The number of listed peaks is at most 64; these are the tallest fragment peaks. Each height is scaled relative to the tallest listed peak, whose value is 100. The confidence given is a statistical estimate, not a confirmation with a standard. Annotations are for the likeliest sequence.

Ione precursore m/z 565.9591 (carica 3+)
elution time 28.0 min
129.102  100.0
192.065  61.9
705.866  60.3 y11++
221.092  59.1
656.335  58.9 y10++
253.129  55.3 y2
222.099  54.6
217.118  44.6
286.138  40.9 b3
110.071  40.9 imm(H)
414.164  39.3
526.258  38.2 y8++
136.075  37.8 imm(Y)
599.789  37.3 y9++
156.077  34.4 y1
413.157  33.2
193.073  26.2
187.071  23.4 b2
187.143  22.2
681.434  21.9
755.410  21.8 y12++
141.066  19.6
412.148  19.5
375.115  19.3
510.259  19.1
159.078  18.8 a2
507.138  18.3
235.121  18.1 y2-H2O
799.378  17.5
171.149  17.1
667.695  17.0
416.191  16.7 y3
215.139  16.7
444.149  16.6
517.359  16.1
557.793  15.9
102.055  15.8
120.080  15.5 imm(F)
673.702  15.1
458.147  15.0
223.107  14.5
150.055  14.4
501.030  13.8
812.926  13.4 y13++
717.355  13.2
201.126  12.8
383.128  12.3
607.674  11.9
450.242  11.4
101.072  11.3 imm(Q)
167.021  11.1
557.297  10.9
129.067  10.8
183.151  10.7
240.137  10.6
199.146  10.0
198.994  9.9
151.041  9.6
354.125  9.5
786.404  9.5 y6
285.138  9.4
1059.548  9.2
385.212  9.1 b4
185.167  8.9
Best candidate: ADVVIFHQNKQYPH (prob. 0.99)
Chemical formula: C78H114N22O21
Precursor error: +1.5 ppm
Explained intensity: 37%
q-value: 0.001
Neutral mass: 1694.855 Da
Residues the ladder does not order: H7-Q8, N9-Q11

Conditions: Sample origin: Diaphorina citri. Digestion enzyme: none used. Spectra from Orbitrap Fusion Lumos.